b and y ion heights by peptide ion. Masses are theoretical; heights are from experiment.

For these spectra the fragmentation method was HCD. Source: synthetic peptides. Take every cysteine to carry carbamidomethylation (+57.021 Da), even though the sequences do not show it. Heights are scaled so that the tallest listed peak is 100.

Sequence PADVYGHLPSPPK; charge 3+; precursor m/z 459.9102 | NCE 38
147.113 [21][y1] 169.097 [18][b2] 171.113 [5][y3++] 244.166 [39][y2] 263.155 [3][y5++] 284.124 [23][b3]
341.218 [100][y3] 370.672 [22][b7++] 383.193 [9][b4] 427.214 [8][b8++] 428.250 [9][y4] 475.740 [2][b9++]
498.269 [2][y9++] 519.256 [5][b10++] 525.303 [21][y5] 546.256 [2][b5] 603.277 [6][b6] 638.387 [5][y6]
740.336 [10][b7] 832.468 [4][y8] 853.420 [5][b8] 995.531 [3][y9]

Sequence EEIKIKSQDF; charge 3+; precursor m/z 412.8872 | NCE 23
166.086 [100][y1] 259.092 [4][b2] 281.113 [14][y2] 433.243 [7][y7++] 489.785 [12][y8++] 536.288 [48][b9++]
554.306 [4][y9++] 613.356 [2][b5] 624.299 [4][y5] 737.383 [2][y6]

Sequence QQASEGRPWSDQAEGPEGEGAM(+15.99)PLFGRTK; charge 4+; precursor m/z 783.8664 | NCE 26
147.113 [3][y1] 248.160 [2][y2] 257.124 [34][b2] 304.679 [1][y5++] 328.162 [9][b3] 404.262 [2][y3]
409.748 [39][y7++] 461.283 [23][y4] 483.266 [17][y8++] 502.585 [23][y14+++] 518.784 [6][y9++] 521.593 [16][y15+++]
547.295 [21][y10++] 564.607 [2][y16+++] 588.286 [2][y17+++] 608.352 [31][y5] 611.816 [3][y11++] 621.779 [7][b11++]
630.972 [2][y18+++] 640.327 [30][y12++] 669.314 [2][y19+++] 685.808 [4][b12++] 698.325 [2][y20+++] 704.848 [8][y13++]
721.326 [8][b13++] 753.375 [48][y14++] 757.359 [5][b7] 781.885 [100][y15++] 785.848 [7][b14++] 792.702 [7][y22+++]
818.488 [97][y7] 844.736 [3][y23+++] 846.406 [51][y16++] 863.743 [46][y24+++] 881.925 [33][y17++] 906.757 [21][y25+++]
935.768 [45][y26+++] 945.954 [11][y18++] 959.447 [60][y27+++] 965.524 [12][y8] 1003.468 [8][y19++] 1046.984 [5][y20++]
1084.467 [4][b21++] 1093.582 [6][y10] 1188.550 [3][y22++] 1279.646 [4][y12]

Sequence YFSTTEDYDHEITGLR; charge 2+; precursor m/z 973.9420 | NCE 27
175.119 [9][y1] 311.139 [19][b2] 345.224 [10][y3] 398.171 [9][b3] 446.272 [20][y4] 559.356 [14][y5]
600.266 [2][b5] 609.791 [3][y10++] 674.312 [4][y11++] 688.399 [17][y6] 724.836 [17][y12++] 775.360 [27][y13++]
818.876 [100][y14++] 825.458 [29][y7] 844.336 [7][b7] 892.410 [29][y15++] 940.485 [23][y8] 1103.548 [28][y9]
1122.426 [4][b9] 1218.575 [29][y10] 1259.485 [4][b10] 1347.618 [29][y11] 1388.528 [8][b11] 1448.665 [22][y12]
1501.612 [6][b12] 1549.713 [9][y13] 1602.659 [4][b13] 1636.745 [25][y14] 1772.765 [4][b15]

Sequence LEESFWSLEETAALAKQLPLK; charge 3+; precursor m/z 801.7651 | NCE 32
147.113 [24][y1] 243.134 [100][b2] 260.197 [5][y2] 357.250 [64][y3] 372.177 [21][b3] 459.209 [15][b4]
470.334 [10][y4] 598.392 [16][y5] 641.890 [13][y12++] 706.411 [14][y13++] 726.487 [15][y6] 762.953 [18][y14++]
797.524 [25][y7] 806.469 [59][y15++] 899.509 [42][y16++] 910.608 [23][y8] 973.043 [16][y17++] 981.646 [28][y9]
1016.559 [19][y18++] 1052.683 [18][y10] 1081.081 [19][y19++] 1153.730 [24][y11] 1282.773 [18][y12] 1411.816 [16][y13]
1611.932 [8][y15]

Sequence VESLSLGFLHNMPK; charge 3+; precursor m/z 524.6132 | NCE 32
147.113 [51][y1] 229.118 [83][b2] 244.166 [67][y2] 370.200 [6][y6++] 472.245 [38][y8++] 489.249 [26][y4]
516.266 [7][b5] 528.787 [32][y9++] 572.303 [58][y10++] 626.308 [50][y5] 628.845 [8][y11++] 672.361 [36][y12++]
736.882 [9][y13++] 739.392 [35][y6] 886.460 [28][y7] 943.482 [100][y8] 1056.566 [24][y9] 1143.598 [43][y10]

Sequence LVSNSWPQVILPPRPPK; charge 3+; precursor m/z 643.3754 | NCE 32
147.113 [2][y1] 213.160 [20][b2] 300.192 [2][b3] 341.218 [4][y3] 346.216 [16][y6++] 402.758 [1][y7++]
414.235 [1][b4] 497.319 [2][y4] 501.267 [2][b5] 594.372 [9][y5] 621.390 [21][y11++] 687.346 [4][b6]
691.425 [100][y6] 714.430 [5][y12++] 804.509 [27][y7] 814.967 [2][y14++] 858.483 [10][y15++] 908.017 [2][y16++]
912.457 [9][b8] 917.593 [19][y8] 1011.526 [5][b9] 1016.661 [8][y9] 1144.720 [2][y10] 1241.773 [18][y11]

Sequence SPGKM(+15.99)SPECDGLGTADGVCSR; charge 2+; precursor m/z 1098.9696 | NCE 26
370.208 [32][b4] 422.182 [12][y3] 517.244 [23][b5] 578.271 [100][y5] 604.272 [29][y12++] 604.276 [29][b6]
693.298 [10][y6] 764.336 [11][y7] 922.405 [33][y9] 1006.927 [78][y19++] 1055.453 [13][y20++] 1092.510 [78][y11]
1105.429 [51][b10] 1367.568 [13][y13] 1433.604 [10][b14] 1593.663 [33][y15] 1619.668 [26][b16] 1680.695 [26][y16]

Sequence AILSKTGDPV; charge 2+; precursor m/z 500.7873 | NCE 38
118.086 [5][y1] 185.128 [67][b2] 215.139 [100][y2] 298.213 [6][b3] 330.166 [5][y3] 385.245 [3][b4]
387.187 [2][y4] 488.235 [5][y5] 614.387 [3][b6] 616.330 [18][y6] 671.409 [1][b7] 703.362 [34][y7]
786.436 [7][b8] 816.446 [25][y8]

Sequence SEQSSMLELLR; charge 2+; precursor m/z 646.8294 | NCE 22
175.119 [29][y1] 217.082 [63][b2] 288.203 [24][y2] 345.140 [40][b3] 401.287 [34][y3] 432.173 [24][b4]
519.205 [8][b5] 530.330 [36][y4] 538.792 [97][y9++] 643.414 [57][y5] 650.245 [9][b6] 763.329 [11][b7]
774.454 [42][y6] 861.486 [55][y7] 892.372 [8][b8] 948.518 [100][y8] 1005.456 [5][b9] 1076.577 [44][y9]
1118.540 [7][b10]

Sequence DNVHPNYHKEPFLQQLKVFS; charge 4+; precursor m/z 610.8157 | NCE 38
106.050 [50][y1] 230.077 [100][b2] 253.118 [38][y2] 329.146 [15][b3] 466.204 [92][b4] 480.282 [38][y4]
493.565 [6][b12+++] 553.262 [16][b9++] 593.366 [23][y5] 617.784 [34][b10++] 666.310 [12][b11++] 677.300 [12][b6]
721.424 [16][y6] 739.844 [33][b12++] 796.386 [19][b13++] 840.363 [15][b7] 849.483 [5][y7] 860.416 [10][b14++]
924.445 [6][b15++] 977.422 [22][b8] 1105.517 [4][b9]

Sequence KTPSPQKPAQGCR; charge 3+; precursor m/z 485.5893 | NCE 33
175.119 [7][y1] 230.150 [16][b2] 344.663 [18][y6++] 392.171 [6][y3] 408.711 [7][y7++] 414.235 [3][b4]
472.740 [2][y8++] 520.230 [8][y4] 521.267 [93][y9++] 564.783 [33][y10++] 591.267 [9][y5] 613.309 [100][y11++]
639.346 [4][b6] 663.833 [28][y12++] 688.320 [79][y6] 816.414 [11][y7] 1041.526 [6][y9]